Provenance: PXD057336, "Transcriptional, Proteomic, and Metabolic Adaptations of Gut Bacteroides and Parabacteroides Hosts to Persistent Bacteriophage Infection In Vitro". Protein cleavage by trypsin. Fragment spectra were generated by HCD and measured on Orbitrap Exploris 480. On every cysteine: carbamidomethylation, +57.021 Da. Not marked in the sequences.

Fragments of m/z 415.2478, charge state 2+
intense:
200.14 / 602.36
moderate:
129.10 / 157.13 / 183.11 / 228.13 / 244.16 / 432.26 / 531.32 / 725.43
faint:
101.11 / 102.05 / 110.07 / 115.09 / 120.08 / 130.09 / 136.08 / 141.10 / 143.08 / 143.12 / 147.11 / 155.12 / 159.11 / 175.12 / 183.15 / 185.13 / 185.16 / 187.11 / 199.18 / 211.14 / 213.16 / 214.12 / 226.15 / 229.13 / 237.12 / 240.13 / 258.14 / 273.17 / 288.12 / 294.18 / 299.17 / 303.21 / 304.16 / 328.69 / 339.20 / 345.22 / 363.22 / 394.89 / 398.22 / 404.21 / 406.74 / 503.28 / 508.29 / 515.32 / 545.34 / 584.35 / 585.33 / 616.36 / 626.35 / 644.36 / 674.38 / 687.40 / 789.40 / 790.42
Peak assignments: y1 +R at 175.12 | y3 +GL at 345.22 | y4 +S at 432.26 | y5 +L at 545.34 | y5^2+ at 273.17 | y6 +G at 602.36 | b2 +NI at 228.13 | y6-H2O at 584.35 | y6-NH3 at 585.33 | a2 at 200.14 | p-NH3^2+ at 406.74 | GLS-H2O internal at 240.13 | GLS internal at 258.14
First choice: NIGLSGLR, tentative; NIAVSVAR, doubtful; NLAEVKR, doubtful
More than one sequence is compatible with the scan.
Neutral mass: 828.481 Da